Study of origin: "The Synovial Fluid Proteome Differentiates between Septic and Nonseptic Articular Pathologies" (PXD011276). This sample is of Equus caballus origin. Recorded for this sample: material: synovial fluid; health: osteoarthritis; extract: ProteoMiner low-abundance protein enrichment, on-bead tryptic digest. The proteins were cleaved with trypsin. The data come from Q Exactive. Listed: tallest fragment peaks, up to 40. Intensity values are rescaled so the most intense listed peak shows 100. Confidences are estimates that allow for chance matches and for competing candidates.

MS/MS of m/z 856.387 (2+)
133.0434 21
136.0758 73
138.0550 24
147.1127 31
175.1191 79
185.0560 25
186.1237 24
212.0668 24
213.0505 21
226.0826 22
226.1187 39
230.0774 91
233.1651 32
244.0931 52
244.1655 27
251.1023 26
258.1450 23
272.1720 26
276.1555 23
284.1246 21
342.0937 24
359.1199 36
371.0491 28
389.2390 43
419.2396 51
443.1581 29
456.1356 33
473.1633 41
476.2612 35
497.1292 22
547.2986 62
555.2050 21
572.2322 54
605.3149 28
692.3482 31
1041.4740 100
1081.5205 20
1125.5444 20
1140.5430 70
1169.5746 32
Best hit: DNENVVGEYSSELEK
P(correct): 0.99
Modified residues: none
Chemical formula: C71H110N18O31
Calculated monoisotopic mass: 1710.7584 Da
Backbone bonds with an ion: 10 of 14
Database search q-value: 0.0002
Protein: Fibrinogen beta chain (FGB, F6PH38)
Residues: 168-182
Organism: Equus caballus
Observed mass: 1710.759 Da
Order not shown by the fragments: D1-N2, G7-Y9, S11-E12
Ions assigned:
* 147.1127 = y1
* 276.1555 = y2
* 389.2390 = y3
* 605.3149 = y5
* 692.3482 = y6
* 1041.4740 = y9
* 1140.5430 = y10
* 230.0774 = b2
* 359.1199 = b3
* 473.1633 = b4
* 572.2322 = b5
* 258.1450 = y2-H2O
* 212.0668 = b2-H2O
* 213.0505 = b2-NH3
* 342.0937 = b3-NH3
* 456.1356 = b4-NH3
* 555.2050 = b5-NH3
* 226.0826 = internal-NE-H2O
* 244.0931 = internal-NE
* 251.1023 = internal-YS
* 136.0758 = Y immonium